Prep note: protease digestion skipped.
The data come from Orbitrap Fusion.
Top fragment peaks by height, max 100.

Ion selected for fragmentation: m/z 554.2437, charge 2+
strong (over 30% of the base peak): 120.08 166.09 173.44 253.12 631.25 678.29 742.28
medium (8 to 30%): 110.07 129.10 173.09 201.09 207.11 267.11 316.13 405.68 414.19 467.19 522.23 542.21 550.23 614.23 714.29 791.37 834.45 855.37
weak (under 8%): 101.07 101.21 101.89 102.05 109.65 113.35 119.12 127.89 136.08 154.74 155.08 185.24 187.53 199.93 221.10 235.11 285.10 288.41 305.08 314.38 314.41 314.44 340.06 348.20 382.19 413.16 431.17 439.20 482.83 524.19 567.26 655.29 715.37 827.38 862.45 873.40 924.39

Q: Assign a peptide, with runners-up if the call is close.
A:
- AEEHM(ox)QLSF, probability 99%

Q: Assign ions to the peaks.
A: 166.09: y1, 253.12: y2, 201.09: b2, 467.19: b4, 614.23: b5, 742.28: b6, 855.37: b7, 235.11: y2-H2O, 348.20: y3-H2O, 550.23: b5-CH4SO, 678.29: b6-CH4SO, 791.37: b7-CH4SO, 924.39: b8-H2O, 173.09: a2, 439.20: a4, 714.29: a6, 827.38: a7, 267.11: int(EH), 285.10: int(HM(ox)), 413.16: int(HM(ox)Q), 542.21: int(EHM(ox)Q), 101.07: immonium Q, 102.05: immonium E, 110.07: immonium H, 120.08: immonium F

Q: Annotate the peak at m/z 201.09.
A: What appears at m/z 201.09 is b2, namely the first 2 residues (AE), charge 1+.

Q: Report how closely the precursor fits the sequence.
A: Using the theoretical m/z of 554.2424, one obtains an error of +2.3 ppm.

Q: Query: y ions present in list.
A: y1 and y2.